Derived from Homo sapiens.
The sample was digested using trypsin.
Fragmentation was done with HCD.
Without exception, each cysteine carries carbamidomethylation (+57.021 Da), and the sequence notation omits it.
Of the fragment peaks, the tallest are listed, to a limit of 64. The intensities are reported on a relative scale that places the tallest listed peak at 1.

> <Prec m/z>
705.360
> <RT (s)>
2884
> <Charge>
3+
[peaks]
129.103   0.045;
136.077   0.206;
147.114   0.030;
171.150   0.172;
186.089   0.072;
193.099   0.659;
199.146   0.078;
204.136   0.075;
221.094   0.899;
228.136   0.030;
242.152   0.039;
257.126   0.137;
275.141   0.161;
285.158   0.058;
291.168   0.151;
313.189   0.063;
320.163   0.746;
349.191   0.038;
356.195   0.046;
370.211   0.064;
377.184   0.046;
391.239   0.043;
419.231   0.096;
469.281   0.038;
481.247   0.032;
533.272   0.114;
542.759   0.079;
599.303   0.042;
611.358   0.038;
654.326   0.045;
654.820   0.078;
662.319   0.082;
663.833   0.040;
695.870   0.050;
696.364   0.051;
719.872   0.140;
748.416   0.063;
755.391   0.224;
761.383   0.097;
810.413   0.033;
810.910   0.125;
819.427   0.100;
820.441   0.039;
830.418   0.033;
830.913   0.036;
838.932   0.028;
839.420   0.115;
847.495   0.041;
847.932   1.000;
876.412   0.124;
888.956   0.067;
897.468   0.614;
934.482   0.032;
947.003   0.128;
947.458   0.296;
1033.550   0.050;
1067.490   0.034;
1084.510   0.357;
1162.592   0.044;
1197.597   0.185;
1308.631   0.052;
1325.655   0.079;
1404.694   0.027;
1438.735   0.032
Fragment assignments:
mz,ion
147.114,y1
204.136,y2
291.168,y3
533.272,y5
662.319,y6
761.383,y7
876.412,y8
947.458,y9
1084.510,y10
542.759,y10^2+
1197.597,y11
599.303,y11^2+
1325.655,y12
1438.735,y13
719.872,y13^2+
755.391,y14^2+
819.427,y15^2+
897.468,y17^2+
947.003,y18^2+
221.094,b2
320.163,b3
419.231,b4
847.932,b16^2+
129.103,y1-H2O
1067.490,y10-NH3
1308.631,y12-NH3
654.326,y12-H2O^2+
654.820,y12-NH3^2+
810.413,y15-H2O^2+
810.910,y15-NH3^2+
888.956,y17-NH3^2+
838.932,b16-H2O^2+
839.420,b16-NH3^2+
193.099,a2
391.239,a4
171.150,int VV-CO
186.089,int GQ
199.146,int VV
242.152,int LQ
257.126,int GQA
285.158,int VGQ
313.189,int QAL
356.195,int VGQA
370.211,int GQAL
136.077,Imm-Y
Plausible peptides:
1. GYVVGQALQLHADVENQSGK picked at isotope +1 (90%)
Modifications: none
Bonds covered: 18 of 19
Protein match: Arrestin domain-containing protein 1 (ARRDC1, Q8N5I2)
Position in protein: 176-195
Precursor neutral mass: 2113.058 Da (M+1 peak)
Order not shown by the fragments: G1-Y2